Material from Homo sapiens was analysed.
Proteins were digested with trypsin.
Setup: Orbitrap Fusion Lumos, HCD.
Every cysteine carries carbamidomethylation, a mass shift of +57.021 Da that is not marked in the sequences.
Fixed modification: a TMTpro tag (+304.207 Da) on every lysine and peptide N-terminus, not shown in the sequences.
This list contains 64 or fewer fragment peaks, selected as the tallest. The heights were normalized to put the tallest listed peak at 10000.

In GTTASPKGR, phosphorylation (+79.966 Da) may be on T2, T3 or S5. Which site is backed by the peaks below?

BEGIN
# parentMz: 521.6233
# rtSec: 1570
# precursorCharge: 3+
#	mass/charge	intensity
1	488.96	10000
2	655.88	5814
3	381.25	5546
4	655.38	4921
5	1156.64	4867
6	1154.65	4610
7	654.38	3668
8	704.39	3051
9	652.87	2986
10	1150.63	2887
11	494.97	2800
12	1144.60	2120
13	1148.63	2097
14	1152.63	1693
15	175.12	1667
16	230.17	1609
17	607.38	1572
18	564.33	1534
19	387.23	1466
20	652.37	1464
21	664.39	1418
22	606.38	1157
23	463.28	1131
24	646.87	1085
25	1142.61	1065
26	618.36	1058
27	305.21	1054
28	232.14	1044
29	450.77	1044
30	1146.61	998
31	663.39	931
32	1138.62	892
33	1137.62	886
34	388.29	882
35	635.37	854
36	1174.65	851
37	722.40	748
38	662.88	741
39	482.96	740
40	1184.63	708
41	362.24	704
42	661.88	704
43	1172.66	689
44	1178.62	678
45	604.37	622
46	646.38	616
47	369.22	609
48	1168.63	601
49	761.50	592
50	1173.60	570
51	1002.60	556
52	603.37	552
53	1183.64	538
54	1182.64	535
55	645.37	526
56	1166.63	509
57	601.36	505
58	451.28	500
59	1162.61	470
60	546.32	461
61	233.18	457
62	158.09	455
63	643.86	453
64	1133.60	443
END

S5 carries the modification: GTTAS[+79.9663]PKGR. The ions b3+ at 564.33 and b4+ at 635.37 fit S5 and not T3. b2+ at 463.28, b3+ at 564.33 and b4+ at 635.37 can be explained by S5 but not by T2.

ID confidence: 0.99
Peak identities: y1+ at 175.12 | y2+ at 232.14 | y4+ at 761.50 | y4++ at 381.25 | b1+ at 362.24 | b2+ at 463.28 | b3+ at 564.33 | b4+ at 635.37 | y1-NH3+ at 158.09 | y6-H3PO4++ at 451.28 | y7-H3PO4+ at 1002.60 | b3-H2O+ at 546.32 | b5-H3PO4+ at 704.39 | a4+ at 607.38 | precursor-H3PO4+++ at 488.96 | intact tag at 305.21